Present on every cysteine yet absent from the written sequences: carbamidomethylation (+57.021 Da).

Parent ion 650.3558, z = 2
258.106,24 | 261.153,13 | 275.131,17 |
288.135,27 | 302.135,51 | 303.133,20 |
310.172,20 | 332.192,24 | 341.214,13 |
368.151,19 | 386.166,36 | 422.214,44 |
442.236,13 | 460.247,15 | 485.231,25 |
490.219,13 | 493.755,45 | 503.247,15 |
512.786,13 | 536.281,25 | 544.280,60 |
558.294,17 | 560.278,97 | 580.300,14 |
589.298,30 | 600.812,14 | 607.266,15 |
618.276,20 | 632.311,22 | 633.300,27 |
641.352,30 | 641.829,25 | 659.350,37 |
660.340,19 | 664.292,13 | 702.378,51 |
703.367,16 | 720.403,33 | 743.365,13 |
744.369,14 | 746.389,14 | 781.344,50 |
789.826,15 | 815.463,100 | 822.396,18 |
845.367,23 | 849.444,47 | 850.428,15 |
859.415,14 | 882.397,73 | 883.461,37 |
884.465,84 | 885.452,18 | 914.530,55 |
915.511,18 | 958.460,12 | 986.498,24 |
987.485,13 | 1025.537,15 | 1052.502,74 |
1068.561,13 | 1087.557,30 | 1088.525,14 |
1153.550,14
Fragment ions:
332.192	y(3)
536.281	y(5)
720.403	y(7)
849.444	y(8)
986.498	y(9)
493.755	y(9)++
1087.557	y(10)
544.280	y(10)++
580.300	b(5)
1025.537	b(10)
703.367	y(7)-NH3
641.352	precursor-H2O++
First choice: VLTHEALGFGQK (99%)
Calculated mass: 1298.6983 Da; Cleavages seen: 7 of 11; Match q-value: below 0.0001; Order not shown by the fragments: V1-L2, A6-L7, G8-F9, Q11-K12

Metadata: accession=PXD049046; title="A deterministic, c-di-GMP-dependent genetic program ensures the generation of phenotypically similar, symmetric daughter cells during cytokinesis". Sample: Myxococcus xanthus. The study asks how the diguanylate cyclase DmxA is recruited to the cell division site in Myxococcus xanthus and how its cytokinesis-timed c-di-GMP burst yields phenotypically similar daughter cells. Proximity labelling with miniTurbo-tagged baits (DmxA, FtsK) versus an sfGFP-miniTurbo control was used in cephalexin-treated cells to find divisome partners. Sample details: material: cells; treatment: biotin 100 µM and cephalexin 35 µg/ml; time: 4 h; medium: 1% CTT liquid medium; extract: streptavidin enrichment of biotinylated proteins, on-bead tryptic digest. For digestion, trypsin was used. Note that the data were acquired on Orbitrap Exploris 480 with HCD fragmentation.